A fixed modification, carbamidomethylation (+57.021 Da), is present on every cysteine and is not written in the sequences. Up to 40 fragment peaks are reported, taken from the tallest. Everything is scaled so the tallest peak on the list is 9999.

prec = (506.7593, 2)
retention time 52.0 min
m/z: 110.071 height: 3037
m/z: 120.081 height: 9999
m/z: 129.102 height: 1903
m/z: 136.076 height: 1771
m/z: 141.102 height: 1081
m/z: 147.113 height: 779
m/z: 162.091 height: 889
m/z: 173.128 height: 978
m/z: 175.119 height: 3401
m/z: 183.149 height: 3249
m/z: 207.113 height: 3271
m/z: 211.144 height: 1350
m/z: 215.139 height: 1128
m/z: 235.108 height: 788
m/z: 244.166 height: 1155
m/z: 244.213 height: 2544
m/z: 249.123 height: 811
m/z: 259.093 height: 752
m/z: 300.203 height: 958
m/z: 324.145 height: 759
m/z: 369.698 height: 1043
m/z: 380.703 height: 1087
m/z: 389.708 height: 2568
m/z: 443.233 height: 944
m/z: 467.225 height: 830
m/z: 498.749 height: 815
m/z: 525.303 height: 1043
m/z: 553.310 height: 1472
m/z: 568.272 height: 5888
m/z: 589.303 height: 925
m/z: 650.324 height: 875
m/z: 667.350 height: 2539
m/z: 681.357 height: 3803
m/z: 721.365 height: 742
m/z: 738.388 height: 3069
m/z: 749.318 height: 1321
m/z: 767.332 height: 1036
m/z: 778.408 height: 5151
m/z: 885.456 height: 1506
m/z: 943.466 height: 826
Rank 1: FSPLTYER
P(correct): 99%
Lower-ranked matches: none in contention
PTMs: none | Molecular formula: C47H69N11O14 | Calculated mass: 1011.5025 Da | Error: +1.5 ppm | Bonds covered: 5 of 7
Identified fragments:
m/z: 110.071 height: 3037 annotation: n/a
m/z: 120.081 height: 9999 annotation: imm. F
m/z: 129.102 height: 1903 annotation: n/a
m/z: 136.076 height: 1771 annotation: imm. Y
m/z: 141.102 height: 1081 annotation: n/a
m/z: 147.113 height: 779 annotation: n/a
m/z: 162.091 height: 889 annotation: n/a
m/z: 173.128 height: 978 annotation: n/a
m/z: 175.119 height: 3401 annotation: y1
m/z: 183.149 height: 3249 annotation: int(PL-CO)
m/z: 207.113 height: 3271 annotation: a2
m/z: 211.144 height: 1350 annotation: int(PL)
m/z: 215.139 height: 1128 annotation: int(LT)
m/z: 235.108 height: 788 annotation: b2
m/z: 244.166 height: 1155 annotation: n/a
m/z: 244.213 height: 2544 annotation: n/a
m/z: 249.123 height: 811 annotation: n/a
m/z: 259.093 height: 752 annotation: n/a
m/z: 300.203 height: 958 annotation: n/a
m/z: 324.145 height: 759 annotation: n/a
m/z: 369.698 height: 1043 annotation: n/a
m/z: 380.703 height: 1087 annotation: y6-H2O^2
m/z: 389.708 height: 2568 annotation: y6^2
m/z: 443.233 height: 944 annotation: n/a
m/z: 467.225 height: 830 annotation: y3
m/z: 498.749 height: 815 annotation: n/a
m/z: 525.303 height: 1043 annotation: n/a
m/z: 553.310 height: 1472 annotation: n/a
m/z: 568.272 height: 5888 annotation: y4
m/z: 589.303 height: 925 annotation: n/a
m/z: 650.324 height: 875 annotation: n/a
m/z: 667.350 height: 2539 annotation: n/a
m/z: 681.357 height: 3803 annotation: y5
m/z: 721.365 height: 742 annotation: n/a
m/z: 738.388 height: 3069 annotation: n/a
m/z: 749.318 height: 1321 annotation: n/a
m/z: 767.332 height: 1036 annotation: n/a
m/z: 778.408 height: 5151 annotation: y6
m/z: 885.456 height: 1506 annotation: n/a
m/z: 943.466 height: 826 annotation: n/a
Likely co-fragmented peptide: IEHNEGSLEEFANSYKR [z=4] - y4 553.31, y5 667.35, y6 738.39, b7 767.33, y7 885.46

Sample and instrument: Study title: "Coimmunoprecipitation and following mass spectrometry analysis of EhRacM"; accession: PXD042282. The sample derives from Entamoeba histolytica HM-1:IMSS. Sample conditions: strain: HM-1:IMSS; material: trophozoites; genotype: HA-EhRacM overexpression; treatment: DSP crosslinking; medium: BIS medium; extract: anti-HA co-immunoprecipitation eluate. Digestion protease: trypsin. Spectra from Orbitrap Fusion Lumos.